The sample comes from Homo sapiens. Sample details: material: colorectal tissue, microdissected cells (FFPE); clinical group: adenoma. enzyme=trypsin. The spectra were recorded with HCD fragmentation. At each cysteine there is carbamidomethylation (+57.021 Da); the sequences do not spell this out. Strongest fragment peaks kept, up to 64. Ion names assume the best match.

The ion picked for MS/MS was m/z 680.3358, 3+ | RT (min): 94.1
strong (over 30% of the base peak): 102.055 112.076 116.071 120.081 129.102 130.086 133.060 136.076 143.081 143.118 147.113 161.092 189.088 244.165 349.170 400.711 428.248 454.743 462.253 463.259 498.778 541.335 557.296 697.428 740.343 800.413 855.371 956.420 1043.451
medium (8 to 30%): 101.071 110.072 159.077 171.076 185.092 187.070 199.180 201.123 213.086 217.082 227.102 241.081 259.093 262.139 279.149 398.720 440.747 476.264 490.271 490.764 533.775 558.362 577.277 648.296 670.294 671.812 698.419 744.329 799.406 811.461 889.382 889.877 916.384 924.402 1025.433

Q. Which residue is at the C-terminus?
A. That is lysine (K).

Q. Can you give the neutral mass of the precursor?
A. That works out to 2037.986 Da: (m/z − 1.00728) × 3.

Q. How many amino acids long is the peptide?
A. Length: 18 residues.

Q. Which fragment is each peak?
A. 129.102 [y1-H2O]; 130.086 [y1-NH3]; 136.076 [immonium Y]; 147.113 [y1]; 159.077 [internal AS]; 161.092 [internal ST-CO]; 171.076 [internal ST-H2O]; 187.070 [a2]; 189.088 [internal ST]; 201.123 [internal LS]; 217.082 [internal TD]; 262.139 [y2]; 349.170 [y3]; 454.743 [b8-NH3(2+)]; 462.253 [y4]; 463.259 [b8(2+)]; 490.271 [b9-NH3(2+)]; 498.778 [b9(2+)]; 533.775 [b10-NH3(2+)]; 577.277 [y5]; 697.428 [b6]; 740.343 [y6]; 811.461 [b7]; 855.371 [y7]; 956.420 [y8]; 1025.433 [y9-H2O]; 1043.451 [y9]

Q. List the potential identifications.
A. [Acetyl]-DGKLIKNNASTDYDLSDK, probability 0.98